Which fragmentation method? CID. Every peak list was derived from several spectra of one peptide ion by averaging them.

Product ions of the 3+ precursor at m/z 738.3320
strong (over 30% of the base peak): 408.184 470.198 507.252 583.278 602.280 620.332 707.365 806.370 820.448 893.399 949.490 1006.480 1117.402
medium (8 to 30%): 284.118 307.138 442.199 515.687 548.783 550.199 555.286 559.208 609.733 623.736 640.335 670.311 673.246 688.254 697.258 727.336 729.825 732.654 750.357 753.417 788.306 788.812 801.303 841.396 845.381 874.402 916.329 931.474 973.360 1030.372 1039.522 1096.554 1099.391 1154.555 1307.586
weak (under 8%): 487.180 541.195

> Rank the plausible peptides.
EGHSFDQDGGSFELSLVTC(+57.02)K
Confidence: very strong, 99%
Other contenders: -

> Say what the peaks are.
307.138 y2+; 408.184 y3+; 487.180 b9++; 507.252 y4+; 515.687 b10++; 548.783 y9++; 550.199 b11-H2O++; 559.208 b11++; 620.332 y5+; 623.736 b12-H2O++; 673.246 b6+; 688.254 b13-H2O++; 697.258 b13++; 707.365 y6+; 732.654 prec-NH3+++; 788.306 b15-H2O++; 788.812 b15-H2O++ iso1; 801.303 b7+; 820.448 y7+; 893.399 y16-NH3++; 916.329 b8+; 931.474 y8-H2O+; 949.490 y8+; 973.360 b9+; 1030.372 b10+; 1096.554 y9+; 1099.391 b11-H2O+; 1117.402 b11+

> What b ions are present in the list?
b6, b7, b8, b9, b10, b11 and b13.

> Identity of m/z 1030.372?
The annotation at m/z 1030.372 is b10+, which stands for the first 10 residues (EGHSFDQDGG), charge 1+.

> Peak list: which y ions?
y2, y3, y4, y5, y6, y7, y8 and y9.